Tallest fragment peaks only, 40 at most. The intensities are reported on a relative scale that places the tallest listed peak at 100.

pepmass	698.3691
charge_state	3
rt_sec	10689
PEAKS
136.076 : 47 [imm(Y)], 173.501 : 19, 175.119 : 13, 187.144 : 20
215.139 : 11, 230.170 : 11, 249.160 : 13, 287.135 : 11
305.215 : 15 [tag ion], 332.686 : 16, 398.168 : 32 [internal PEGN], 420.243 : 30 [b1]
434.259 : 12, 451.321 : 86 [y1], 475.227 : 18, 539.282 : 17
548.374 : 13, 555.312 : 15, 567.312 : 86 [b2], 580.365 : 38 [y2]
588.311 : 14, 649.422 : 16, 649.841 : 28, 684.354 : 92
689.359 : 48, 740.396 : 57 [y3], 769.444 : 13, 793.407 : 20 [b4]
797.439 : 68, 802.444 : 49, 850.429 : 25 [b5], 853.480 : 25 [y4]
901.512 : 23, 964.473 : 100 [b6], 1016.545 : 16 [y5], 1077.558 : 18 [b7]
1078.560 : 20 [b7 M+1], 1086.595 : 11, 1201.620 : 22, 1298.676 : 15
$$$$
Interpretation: (tmtpro)-DFPEGNIYLC(cam)EK(tmtpro)
Match probability: 0.99
Modified residues: a TMTpro tag on the N-terminus, carbamidomethylation on C10 and a TMTpro tag on K12; Chemical formula: C82[13C]14H147N17[15N]4O28S; Calculated monoisotopic mass: 2092.0796 Da; Mass error: +2.8 ppm; Matched intensity: 51%; Backbone bonds with an ion: 10 of 11; Taxon: Mus musculus; Order taken from the database: P3-E4

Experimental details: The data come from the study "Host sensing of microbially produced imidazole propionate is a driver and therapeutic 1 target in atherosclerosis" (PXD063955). Taxonomy: Mus musculus. Digestion: trypsin. Instrument and fragmentation method: Orbitrap Fusion, HCD.